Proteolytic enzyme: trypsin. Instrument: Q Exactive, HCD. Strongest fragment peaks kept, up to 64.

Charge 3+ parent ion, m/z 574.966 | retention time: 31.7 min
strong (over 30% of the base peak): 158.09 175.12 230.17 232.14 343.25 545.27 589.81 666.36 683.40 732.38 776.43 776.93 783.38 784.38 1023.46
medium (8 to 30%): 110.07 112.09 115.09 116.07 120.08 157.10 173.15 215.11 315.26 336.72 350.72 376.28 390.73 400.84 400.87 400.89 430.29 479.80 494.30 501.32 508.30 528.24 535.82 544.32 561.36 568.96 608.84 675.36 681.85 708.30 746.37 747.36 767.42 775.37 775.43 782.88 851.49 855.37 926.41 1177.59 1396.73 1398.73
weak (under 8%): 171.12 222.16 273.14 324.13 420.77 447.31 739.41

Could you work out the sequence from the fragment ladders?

The neutral mass calculated from the precursor m/z 574.966 and charge 3+ is 1721.876 Da.

y-ion series, C-terminus onward, starting at 19.018 (water plus a proton):
y1 175.12: +156.10 = R
y2 232.14: +57.02 = G
y? 545.27: +313.13 = an unresolved gap
y? 708.30: +163.03 = M(+31.99)
y? 855.37: +147.07 = F
y? 926.41: +71.04 = A
y? 1023.46: +97.05 = P
Gap from the last y ion to MH+: 699.42 = an unresolved gap

The b ions, taken from the N-terminus, build up from a proton (1.007):
b1 343.25: +342.24 = L/I with the terminal +229.16
b2 430.29: +87.04 = S
b3 544.32: +114.03 = N

Joining the ladders at b 544.32 and y 1023.46: 156.11 = R

Partial sequence: [+229.1629]-LSNRPAFM[+31.9898]<gap 313.13>GR. L = Leu or Ile.

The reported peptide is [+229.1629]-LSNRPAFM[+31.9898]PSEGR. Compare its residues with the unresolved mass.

PSE accounts for the 313.13 gap (calc. 313.127).
Peptide mass: 1721.872 Da (calculated).

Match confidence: 0.90
Peak identities: 112.09 = immonium R-NH3, 120.08 = immonium F, 158.09 = y1-NH3, 175.12 = y1, 215.11 = y2-NH3, 230.17 = tag ion, 232.14 = y2, 273.14 = y5++, 315.26 = a1, 343.25 = b1, 350.72 = b4++, 390.73 = b5-NH3++, 430.29 = b2, 508.30 = b7++, 528.24 = y5-NH3, 544.32 = b3, 545.27 = y5, 568.96 = p-H2O+++, 589.81 = b8++, 681.85 = b10++, 683.40 = b4-NH3, 708.30 = y6, 746.37 = b11++, 851.49 = b6-NH3, 855.37 = y7, 926.41 = y8, 1023.46 = y9